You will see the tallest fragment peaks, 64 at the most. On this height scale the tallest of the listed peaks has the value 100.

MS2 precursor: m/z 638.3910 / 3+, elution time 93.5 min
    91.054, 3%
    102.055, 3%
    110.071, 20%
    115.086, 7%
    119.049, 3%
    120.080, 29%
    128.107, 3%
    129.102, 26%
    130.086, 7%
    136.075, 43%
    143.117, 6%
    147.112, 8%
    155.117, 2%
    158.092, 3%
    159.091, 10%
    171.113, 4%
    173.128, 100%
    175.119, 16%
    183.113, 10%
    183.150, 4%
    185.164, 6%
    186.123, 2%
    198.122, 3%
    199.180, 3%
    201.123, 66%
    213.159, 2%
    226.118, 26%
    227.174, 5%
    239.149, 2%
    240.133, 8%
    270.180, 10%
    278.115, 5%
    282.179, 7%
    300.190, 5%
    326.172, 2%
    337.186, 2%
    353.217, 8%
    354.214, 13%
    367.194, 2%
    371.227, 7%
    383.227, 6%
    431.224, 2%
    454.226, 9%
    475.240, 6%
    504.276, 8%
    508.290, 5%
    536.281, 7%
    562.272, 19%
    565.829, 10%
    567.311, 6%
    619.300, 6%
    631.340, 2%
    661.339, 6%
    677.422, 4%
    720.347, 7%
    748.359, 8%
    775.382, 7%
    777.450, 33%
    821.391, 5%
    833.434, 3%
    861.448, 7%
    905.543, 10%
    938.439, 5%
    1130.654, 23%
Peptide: SLVTVLGIPQKPIISGYK
Reliability: 0.99
Modifications: none
Monoisotopic mass: 1912.1397 Da
Error: +6.0 ppm
Intensity explained: 66%
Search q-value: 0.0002
Species: Felis catus
Observed mass: 1912.151 Da
Residues whose order the peaks leave open: S1-L2, T4-I8, P9-Q10, P12-I13, G16-Y17
Labelled peaks: 147.11: y1, 367.19: y3, 454.23: y4, 567.31: y5, 777.45: y7, 905.54: y8, 1130.65: y10, 565.83: y10++, 201.12: b2, 300.19: b3, 129.10: y1-H2O, 130.09: y1-NH3, 183.11: b2-H2O, 282.18: b3-H2O, 383.23: b4-H2O, 173.13: a2, 143.12: int LG-CO, 171.11: int LG, 185.16: int LV-CO, 198.12: int PQ-CO, 199.18: int II-CO, 213.16: int LV, 226.12: int PQ, 227.17: int II, 270.18: int VLG, 354.21: int PQK, 371.23: int TVLG, 631.34: int PIISGY, 136.08: imm. Y
Probable second peptide in the scan: LDGLHPDLIYNVSWNR, charge 3, m/z 638.00; its peaks: 175.12: y1, 475.24: y3, 536.28: b5, 562.27: y4, 661.34: y5, 748.36: b7, 775.38: y6, 861.45: b8, 938.44: y7

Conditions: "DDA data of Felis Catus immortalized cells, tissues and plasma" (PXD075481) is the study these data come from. Sample from Felis catus. Resource study building a PeptideAtlas of the domestic cat proteome from immortalized feline cell lines, several tissues and serum using DDA proteomics. Tissues come from a single healthy cat, acquired as technical replicate runs; the aim is identification coverage, not comparison between groups. Sample conditions: material: brain tissue; health: healthy. Proteins were digested with trypsin. Instrument used: Q Exactive HF. Fragmentation used: HCD.